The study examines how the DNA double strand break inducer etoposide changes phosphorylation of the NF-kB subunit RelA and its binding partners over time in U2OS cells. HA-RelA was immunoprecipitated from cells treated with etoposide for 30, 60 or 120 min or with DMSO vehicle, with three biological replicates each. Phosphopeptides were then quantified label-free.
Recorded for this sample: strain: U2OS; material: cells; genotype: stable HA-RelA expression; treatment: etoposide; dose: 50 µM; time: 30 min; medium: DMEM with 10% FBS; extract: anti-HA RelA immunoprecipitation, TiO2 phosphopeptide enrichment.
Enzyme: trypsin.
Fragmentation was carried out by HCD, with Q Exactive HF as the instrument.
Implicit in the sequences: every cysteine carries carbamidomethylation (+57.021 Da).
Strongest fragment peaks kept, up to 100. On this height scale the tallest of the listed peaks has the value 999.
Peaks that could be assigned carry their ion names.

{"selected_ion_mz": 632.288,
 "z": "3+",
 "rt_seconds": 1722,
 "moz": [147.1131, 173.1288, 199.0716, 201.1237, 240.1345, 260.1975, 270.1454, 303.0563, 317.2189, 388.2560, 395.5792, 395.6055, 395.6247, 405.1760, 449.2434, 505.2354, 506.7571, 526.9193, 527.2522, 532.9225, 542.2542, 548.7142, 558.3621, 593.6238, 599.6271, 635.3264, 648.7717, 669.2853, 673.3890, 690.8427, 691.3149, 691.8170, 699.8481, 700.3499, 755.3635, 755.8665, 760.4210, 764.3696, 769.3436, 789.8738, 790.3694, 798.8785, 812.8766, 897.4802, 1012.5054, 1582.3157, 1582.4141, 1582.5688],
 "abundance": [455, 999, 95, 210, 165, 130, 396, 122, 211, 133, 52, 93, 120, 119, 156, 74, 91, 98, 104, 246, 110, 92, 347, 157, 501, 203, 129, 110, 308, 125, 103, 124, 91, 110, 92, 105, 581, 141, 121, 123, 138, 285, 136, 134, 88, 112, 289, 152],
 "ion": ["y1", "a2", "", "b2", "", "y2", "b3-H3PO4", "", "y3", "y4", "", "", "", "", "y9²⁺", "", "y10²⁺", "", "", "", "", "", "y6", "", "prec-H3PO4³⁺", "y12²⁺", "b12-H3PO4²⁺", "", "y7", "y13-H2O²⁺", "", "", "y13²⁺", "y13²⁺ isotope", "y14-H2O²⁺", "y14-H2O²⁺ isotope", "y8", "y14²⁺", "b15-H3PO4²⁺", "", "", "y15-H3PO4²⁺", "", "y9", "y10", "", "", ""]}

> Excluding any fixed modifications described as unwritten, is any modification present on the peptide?
Yes, record phosphorylation on S3.

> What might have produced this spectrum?
SLS(+79.97)EEKEDHSDGLAGLK
Certainty: 0.99

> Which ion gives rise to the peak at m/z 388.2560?
Assignment for m/z 388.2560: y4, i.e. the last 4 residues (AGLK), charge 1+.

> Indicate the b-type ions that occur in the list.
b2.

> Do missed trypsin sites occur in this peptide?
missed=1; after K6.

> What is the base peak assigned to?
The peak at m/z 173.1288 is assigned to a2, which represents the first 2 residues (SL), charge 1+, minus CO.